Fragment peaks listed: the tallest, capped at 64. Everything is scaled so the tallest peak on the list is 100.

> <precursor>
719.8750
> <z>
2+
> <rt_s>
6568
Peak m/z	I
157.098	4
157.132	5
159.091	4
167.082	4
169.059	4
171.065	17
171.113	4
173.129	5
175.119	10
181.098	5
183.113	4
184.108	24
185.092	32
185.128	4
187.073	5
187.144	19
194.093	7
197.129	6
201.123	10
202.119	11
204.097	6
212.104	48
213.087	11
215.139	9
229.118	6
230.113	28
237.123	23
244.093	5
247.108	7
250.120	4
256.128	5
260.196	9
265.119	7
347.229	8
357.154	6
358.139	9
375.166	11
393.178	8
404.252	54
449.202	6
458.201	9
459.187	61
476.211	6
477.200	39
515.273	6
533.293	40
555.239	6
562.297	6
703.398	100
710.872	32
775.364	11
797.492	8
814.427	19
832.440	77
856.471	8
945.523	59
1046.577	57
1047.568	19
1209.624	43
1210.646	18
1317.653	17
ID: QTYTLEGIEGSLK 99%
Modifications: none
Formula: C63H103N15O23
Mass error: +0.2 ppm
Explained intensity: 71%
Bond coverage: 9 of 12
Protein match: Oxygen-evolving enhancer protein 1 (PsbO, B8C4I5)
Precursor neutral mass: 1437.735 Da
Stretches of unproven order: Q1-T2, G7-I8, L12-K13
Ion assignments:
  169.059 internal EG-H2O
  171.113 internal GI
  173.129 internal SL-CO
  183.113 internal SL-H2O
  187.073 internal EG
  187.144 internal TL-CO
  197.129 internal TL-H2O
  201.123 internal SL
  202.119 a2
  212.104 b2-H2O
  213.087 b2-NH3
  215.139 internal TL
  230.113 b2
  237.123 internal TY-CO
  247.108 internal TY-H2O
  260.196 y2
  265.119 internal TY
  347.229 y3
  375.166 b3-H2O
  393.178 b3
  404.252 y4
  476.211 b4-H2O
  477.200 b4-NH3
  533.293 y5
  703.398 y7
  710.872 precursor-H2O^2
  775.364 b7-H2O
  814.427 y8-H2O
  832.440 y8
  945.523 y9
  1046.577 y10
  1209.624 y11

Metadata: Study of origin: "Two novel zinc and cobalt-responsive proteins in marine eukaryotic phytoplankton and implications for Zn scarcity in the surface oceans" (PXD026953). Conditions of this sample: organism: Thalassiosira pseudonana; strain: CCMP1335; material: whole cells; treatment: cobalt added (no zinc); time: log phase; medium: EDTA-buffered trace metal seawater medium. Digested with trypsin. Mass spectrometer used: Q Exactive.